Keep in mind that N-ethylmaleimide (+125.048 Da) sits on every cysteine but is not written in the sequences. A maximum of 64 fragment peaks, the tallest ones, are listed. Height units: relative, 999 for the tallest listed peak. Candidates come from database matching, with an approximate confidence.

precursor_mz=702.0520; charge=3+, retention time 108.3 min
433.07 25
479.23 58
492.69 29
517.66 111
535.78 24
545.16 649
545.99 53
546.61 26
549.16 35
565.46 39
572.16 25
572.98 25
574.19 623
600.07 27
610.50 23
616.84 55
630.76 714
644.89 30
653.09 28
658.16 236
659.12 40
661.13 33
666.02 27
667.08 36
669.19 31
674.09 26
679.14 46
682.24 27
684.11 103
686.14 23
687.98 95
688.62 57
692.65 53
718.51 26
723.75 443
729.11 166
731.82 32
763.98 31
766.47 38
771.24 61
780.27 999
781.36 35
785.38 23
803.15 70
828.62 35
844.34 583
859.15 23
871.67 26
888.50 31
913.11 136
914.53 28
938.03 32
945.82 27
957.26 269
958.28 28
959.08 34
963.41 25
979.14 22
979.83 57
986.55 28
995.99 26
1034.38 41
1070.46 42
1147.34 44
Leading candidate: LYRPFSAQALIDAIPDSVK
Chance of being right: 99%
Next best: -
Molecular formula: C97H154N24O28 | Mass error: -1.1 ppm | Order taken from the database: Y2-R3, P4-Q8, P15-K19
Ions assigned: 433.07 is b3; 479.23 is y9^2; 517.66 is b9^2; 535.78 is y10^2; 545.16 is y5; 545.99 is y5 13C; 574.19 is b10^2; 630.76 is b11^2; 658.16 is y6; 687.98 is b12^2; 723.75 is b13^2; 729.11 is y7; 780.27 is b14^2; 844.34 is y8; 957.26 is y9; 958.28 is y9 13C; 963.41 is b8; 995.99 is y18^2; 1034.38 is b9; 1070.46 is y10; 1147.34 is b10

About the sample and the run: Digestion of the proteins employed trypsin. Tandem mass spectra were obtained on Orbitrap Fusion Lumos by means of CID fragmentation. MS2 resolution: low (0.5 m/z tolerance).